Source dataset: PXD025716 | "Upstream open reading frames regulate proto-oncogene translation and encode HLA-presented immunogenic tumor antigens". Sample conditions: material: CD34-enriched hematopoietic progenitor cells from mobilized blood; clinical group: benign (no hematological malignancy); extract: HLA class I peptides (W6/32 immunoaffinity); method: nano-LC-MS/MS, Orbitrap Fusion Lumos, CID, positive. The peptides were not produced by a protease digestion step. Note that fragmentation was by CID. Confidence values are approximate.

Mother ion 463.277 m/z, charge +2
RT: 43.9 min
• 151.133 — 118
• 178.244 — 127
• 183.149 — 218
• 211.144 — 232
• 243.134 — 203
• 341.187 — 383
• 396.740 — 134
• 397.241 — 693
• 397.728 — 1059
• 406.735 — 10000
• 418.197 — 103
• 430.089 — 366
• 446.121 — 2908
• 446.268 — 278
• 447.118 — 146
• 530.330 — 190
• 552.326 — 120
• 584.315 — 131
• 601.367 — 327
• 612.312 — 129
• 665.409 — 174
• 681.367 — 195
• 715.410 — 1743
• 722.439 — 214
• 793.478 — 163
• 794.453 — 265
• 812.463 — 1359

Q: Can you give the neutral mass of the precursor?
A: 924.539 Da, calculated as (m/z − 1.00728) × 2.

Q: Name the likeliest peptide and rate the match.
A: IPNARIEL
Certainty: very strong, 99%

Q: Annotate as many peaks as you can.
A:
mz,ion
530.330,y4
601.367,y5
715.410,y6
812.463,y7
406.735,y7++
211.144,b2
552.326,b5
665.409,b6
794.453,b7
397.728,b7++
243.134,y2-H2O
183.149,a2
681.367,internal PNARIE

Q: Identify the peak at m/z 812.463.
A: The peak at m/z 812.463 is the ion y7, which here means the last 7 residues (PNARIEL), charge 1+.

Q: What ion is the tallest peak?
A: The ion y7++ accounts for m/z 406.735: the last 7 residues (PNARIEL), charge 2+.

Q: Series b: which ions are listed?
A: b2, b5, b6 and b7.